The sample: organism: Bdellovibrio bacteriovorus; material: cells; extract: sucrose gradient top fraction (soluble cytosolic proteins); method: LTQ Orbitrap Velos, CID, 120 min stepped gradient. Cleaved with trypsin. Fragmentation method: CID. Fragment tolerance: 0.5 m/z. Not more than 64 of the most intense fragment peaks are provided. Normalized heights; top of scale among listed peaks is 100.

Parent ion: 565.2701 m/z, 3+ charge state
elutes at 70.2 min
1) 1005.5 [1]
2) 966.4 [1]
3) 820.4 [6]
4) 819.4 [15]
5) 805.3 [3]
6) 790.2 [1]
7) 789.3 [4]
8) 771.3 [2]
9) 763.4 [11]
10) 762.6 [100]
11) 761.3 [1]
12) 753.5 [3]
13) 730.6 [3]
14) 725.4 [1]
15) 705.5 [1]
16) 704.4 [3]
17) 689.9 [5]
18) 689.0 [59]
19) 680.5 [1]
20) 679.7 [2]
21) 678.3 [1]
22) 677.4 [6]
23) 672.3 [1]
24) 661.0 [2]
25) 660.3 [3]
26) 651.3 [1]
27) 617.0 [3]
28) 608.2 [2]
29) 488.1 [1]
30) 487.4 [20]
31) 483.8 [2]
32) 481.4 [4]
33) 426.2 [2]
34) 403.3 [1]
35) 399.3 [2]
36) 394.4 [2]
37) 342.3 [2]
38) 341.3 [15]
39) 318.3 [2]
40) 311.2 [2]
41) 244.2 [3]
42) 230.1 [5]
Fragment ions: y3 +SHR at 399.3; y5 +YD at 677.4; y6 +Q at 805.3; y8 +SI at 1005.5; y10^2+ +NI at 617.0; y12^2+ +GS at 689.0; y13^2+ +M[+15.9949] at 762.6; b3 +GIM[+15.9949] at 318.3; y13-H2O^2+ at 753.5; y5 iso1 at 678.3
First choice: GIM[+15.9949]GSNISIQYDSHR
Confidence: 0.99
Other possibilities: -
Elemental formula: C70H112N22O25S | Error: -0.3 ppm | Matched intensity: 59% | Cleavages seen: 7 of 14 | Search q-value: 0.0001 | Precursor neutral mass: 1692.788 Da | Order taken from the database: G1-I2, G4-S5, N6-I7, S8-I9, Y11-D12, S13-R15